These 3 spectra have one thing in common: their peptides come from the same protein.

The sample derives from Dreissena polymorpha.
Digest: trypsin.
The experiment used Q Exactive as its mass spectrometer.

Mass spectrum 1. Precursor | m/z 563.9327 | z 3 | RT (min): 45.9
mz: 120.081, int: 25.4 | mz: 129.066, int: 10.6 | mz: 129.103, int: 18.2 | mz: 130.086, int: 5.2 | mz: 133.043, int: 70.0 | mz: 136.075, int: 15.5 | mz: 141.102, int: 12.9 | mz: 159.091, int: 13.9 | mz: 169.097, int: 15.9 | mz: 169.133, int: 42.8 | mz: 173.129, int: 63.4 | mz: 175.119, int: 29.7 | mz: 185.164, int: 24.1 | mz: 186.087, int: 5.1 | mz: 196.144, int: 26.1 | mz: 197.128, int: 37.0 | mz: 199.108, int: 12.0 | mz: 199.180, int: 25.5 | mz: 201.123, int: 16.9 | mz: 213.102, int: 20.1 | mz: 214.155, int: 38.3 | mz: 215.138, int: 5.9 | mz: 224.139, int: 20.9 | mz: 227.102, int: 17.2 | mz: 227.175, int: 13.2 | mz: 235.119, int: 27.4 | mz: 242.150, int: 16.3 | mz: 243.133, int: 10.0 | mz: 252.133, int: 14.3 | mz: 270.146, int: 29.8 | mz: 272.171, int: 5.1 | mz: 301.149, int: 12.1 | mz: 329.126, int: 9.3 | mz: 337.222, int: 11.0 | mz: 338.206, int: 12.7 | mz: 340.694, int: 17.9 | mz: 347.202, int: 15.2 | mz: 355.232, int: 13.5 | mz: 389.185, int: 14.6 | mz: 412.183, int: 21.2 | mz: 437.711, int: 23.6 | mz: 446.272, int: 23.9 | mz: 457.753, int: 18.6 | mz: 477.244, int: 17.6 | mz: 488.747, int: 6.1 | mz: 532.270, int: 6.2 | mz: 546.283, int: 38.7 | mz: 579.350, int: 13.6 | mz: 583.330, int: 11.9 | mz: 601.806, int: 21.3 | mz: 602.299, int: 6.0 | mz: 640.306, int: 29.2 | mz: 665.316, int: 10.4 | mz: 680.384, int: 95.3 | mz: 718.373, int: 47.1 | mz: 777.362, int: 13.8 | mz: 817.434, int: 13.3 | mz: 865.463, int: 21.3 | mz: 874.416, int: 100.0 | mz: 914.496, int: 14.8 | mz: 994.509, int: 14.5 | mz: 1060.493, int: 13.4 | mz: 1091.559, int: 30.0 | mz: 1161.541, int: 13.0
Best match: SLC[Carbamidomethyl]PATWPHYSGSAR (99%)
Marked peaks: 175.119 (y1 +R); 477.244 (y5); 640.306 (y6 +Y); 777.362 (y7 +H); 389.185 (y7^2); 874.416 (y8 +P); 437.711 (y8^2); 1060.493 (y9 +W); 1161.541 (y10 +T); 665.316 (y12^2 +PA); 201.123 (b2 +SL); 173.129 (a2); 252.133 (internal PAT-18); 270.146 (internal PAT); 329.126 (internal C[Carbamidomethyl]PA); 133.043 (immonium C(cam)); 136.075 (immonium Y); 159.091 (immonium W)
Probable co-eluting peptide: QLLIEPEGQPHVATR, charge 3, m/z 563.31; its peaks: 242.150 (b2); 347.202 (y3); 355.232 (b3); 446.272 (y4); 583.330 (y5); 680.384 (y6); 865.463 (y8); 994.509 (y9); 1091.559 (y10)

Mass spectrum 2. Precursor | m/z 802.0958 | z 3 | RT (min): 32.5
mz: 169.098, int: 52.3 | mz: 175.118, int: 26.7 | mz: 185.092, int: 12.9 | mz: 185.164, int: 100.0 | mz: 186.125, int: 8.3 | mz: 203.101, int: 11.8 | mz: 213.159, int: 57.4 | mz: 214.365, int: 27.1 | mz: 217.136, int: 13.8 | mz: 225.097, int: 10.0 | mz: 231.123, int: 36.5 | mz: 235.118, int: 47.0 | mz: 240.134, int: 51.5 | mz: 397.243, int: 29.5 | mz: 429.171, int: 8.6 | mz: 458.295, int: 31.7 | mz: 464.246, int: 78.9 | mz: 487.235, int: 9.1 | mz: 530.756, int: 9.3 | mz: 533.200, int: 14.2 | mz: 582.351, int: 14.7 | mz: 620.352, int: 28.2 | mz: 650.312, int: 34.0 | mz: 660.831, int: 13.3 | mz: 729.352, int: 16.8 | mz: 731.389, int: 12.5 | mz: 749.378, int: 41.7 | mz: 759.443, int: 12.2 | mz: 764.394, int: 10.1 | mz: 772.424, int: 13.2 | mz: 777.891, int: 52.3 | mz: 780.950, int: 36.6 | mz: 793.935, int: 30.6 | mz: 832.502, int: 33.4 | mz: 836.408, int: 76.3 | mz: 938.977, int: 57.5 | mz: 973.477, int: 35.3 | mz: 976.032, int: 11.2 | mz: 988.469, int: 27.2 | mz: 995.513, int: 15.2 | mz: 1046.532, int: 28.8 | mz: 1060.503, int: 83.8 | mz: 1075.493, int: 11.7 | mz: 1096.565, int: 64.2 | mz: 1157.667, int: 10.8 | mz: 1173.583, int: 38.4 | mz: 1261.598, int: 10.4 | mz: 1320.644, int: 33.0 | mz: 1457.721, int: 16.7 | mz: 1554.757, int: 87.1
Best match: LVTTIGKHPHFISHSVADTSTR (99%)
Marked peaks: 175.118 (y1 +R); 464.246 (y4 +TST); 650.312 (y6 +AD); 749.378 (y7 +V); 836.408 (y8 +S); 973.477 (y9 +H); 487.235 (y9^2); 1060.503 (y10 +S); 530.756 (y10^2); 1173.583 (y11 +I); 1320.644 (y12 +F); 660.831 (y12^2); 1457.721 (y13 +H); 729.352 (y13^2); 1554.757 (y14 +P); 777.891 (y14^2); 938.977 (y17^2 +GKH); 995.513 (y18^2 +I); 1096.565 (y20^2 +TT); 213.159 (b2 +LV); 397.243 (b4-18); 832.502 (b8-18); 185.164 (a2); 185.092 (internal TT-18); 186.125 (internal GK); 203.101 (internal TT); 225.097 (internal SH); 235.118 (internal HP)

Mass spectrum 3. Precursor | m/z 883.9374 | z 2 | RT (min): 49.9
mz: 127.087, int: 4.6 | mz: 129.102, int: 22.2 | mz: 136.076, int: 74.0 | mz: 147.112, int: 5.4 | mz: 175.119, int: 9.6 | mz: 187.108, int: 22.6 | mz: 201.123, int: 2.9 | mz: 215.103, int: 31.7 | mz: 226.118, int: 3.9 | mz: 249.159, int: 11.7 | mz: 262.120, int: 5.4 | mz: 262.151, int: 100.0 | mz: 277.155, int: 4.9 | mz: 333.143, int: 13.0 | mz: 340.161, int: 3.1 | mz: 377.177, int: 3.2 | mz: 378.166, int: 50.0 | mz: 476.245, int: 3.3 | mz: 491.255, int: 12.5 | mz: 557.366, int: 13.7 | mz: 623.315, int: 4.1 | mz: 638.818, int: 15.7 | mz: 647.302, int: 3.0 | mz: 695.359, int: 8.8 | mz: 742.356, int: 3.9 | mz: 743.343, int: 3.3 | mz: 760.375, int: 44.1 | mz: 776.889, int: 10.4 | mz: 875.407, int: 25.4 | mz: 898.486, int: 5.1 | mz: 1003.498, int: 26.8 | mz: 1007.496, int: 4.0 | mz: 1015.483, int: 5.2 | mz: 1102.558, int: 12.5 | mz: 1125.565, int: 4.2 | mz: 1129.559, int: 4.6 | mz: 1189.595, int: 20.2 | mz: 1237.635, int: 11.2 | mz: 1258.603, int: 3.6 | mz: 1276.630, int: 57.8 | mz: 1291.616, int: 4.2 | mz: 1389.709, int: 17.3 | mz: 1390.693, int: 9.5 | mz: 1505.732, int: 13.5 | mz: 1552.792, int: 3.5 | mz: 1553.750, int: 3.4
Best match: DVYISSVKDHFVDSR (99%)
Marked peaks: 175.119 (y1 +R); 262.151 (y2 +S); 377.177 (y3 +D); 476.245 (y4 +V); 623.315 (y5 +F); 760.375 (y6 +H); 875.407 (y7 +D); 1003.498 (y8 +K); 1102.558 (y9 +V); 1189.595 (y10 +S); 1276.630 (y11 +S); 638.818 (y11^2); 1389.709 (y12 +I); 695.359 (y12^2); 1552.792 (y13 +Y); 776.889 (y13^2); 215.103 (b2 +DV); 378.166 (b3 +Y); 491.255 (b4 +I); 1007.496 (b9); 1291.616 (b11 +HF); 1390.693 (b12 +V); 1505.732 (b13 +D); 742.356 (y6-18); 743.343 (y6-17); 1258.603 (y11-18); 647.302 (b6-18); 187.108 (a2); 201.123 (internal IS); 249.159 (internal YI-28); 277.155 (internal YI); 136.076 (immonium Y)

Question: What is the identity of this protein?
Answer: Uncharacterized protein (DPMN_013757, A0A9D4S3Y4).

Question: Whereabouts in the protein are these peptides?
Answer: LVTTIGKHPHFISHSVADTSTR (144-165), SLCPATWPHYSGSAR (308-322), DVYISSVKDHFVDSR (517-531).

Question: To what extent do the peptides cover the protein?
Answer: The protein has 706 residues and they cover 52 of them (7%).